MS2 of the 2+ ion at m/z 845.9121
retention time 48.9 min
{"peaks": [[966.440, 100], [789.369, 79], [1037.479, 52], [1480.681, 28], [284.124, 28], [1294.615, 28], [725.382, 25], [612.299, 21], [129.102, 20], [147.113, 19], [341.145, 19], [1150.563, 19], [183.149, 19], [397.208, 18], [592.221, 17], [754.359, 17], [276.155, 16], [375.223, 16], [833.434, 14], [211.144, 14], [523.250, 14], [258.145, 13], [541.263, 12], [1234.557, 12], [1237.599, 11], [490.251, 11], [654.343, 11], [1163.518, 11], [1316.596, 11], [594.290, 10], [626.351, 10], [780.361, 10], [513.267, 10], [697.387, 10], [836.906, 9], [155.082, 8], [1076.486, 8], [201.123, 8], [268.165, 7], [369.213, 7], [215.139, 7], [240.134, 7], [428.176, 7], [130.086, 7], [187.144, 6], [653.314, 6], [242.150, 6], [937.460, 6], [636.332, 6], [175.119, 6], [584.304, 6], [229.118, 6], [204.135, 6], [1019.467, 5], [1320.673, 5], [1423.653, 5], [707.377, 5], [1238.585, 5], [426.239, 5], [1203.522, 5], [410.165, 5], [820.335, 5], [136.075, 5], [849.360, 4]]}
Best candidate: LPGEGSLAPDTYDVEK
Match probability: 0.99
Monoisotopic mass: 1689.8097 Da | Precursor mass error: -0.1 ppm | Intensity explained: 83% | Bond coverage: 14 of 15 | Source protein: Endolytic murein transglycosylase (mltG, A1B643) | Position in protein: 197-212 | Species: Paracoccus denitrificans | Precursor neutral mass: 1689.810 Da
Ion assignments:
| m/z | ion |
|---|---|
| 129.102 | y1-H2O |
| 130.086 | y1-NH3 |
| 136.075 | Y immonium |
| 147.113 | y1 |
| 155.082 | internal-PG |
| 183.149 | a2 |
| 201.123 | internal-SL |
| 211.144 | b2 |
| 229.118 | internal-VE |
| 258.145 | y2-H2O |
| 268.165 | b3 |
| 276.155 | y2 |
| 284.124 | internal-PGE |
| 341.145 | internal-PGEG |
| 369.213 | a4 |
| 375.223 | y3 |
| 397.208 | b4 |
| 428.176 | internal-PGEGS |
| 490.251 | y4 |
| 513.267 | a6 |
| 523.250 | b6-H2O |
| 541.263 | b6 |
| 592.221 | internal-PDTYD |
| 626.351 | a7 |
| 636.332 | b7-H2O |
| 653.314 | y5 |
| 654.343 | b7 |
| 697.387 | a8 |
| 707.377 | b8-H2O |
| 725.382 | b8 |
| 754.359 | y6 |
| 780.361 | y15-H2O++ |
| 789.369 | y15++ |
| 836.906 | precursor-H2O++ |
| 937.460 | b10 |
| 966.440 | y8 |
| 1019.467 | y9-H2O |
| 1037.479 | y9 |
| 1150.563 | y10 |
| 1237.599 | y11 |
| 1294.615 | y12 |
| 1316.596 | b13 |
| 1423.653 | y13 |
| 1480.681 | y14 |

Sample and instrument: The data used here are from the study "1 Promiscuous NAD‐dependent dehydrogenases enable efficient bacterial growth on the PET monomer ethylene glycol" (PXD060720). Sample from Paracoccus denitrificans SD1. Sample conditions: material: cells. Digestion enzyme: trypsin. Instrument used: Orbitrap Exploris 480. Fragmentation used: HCD.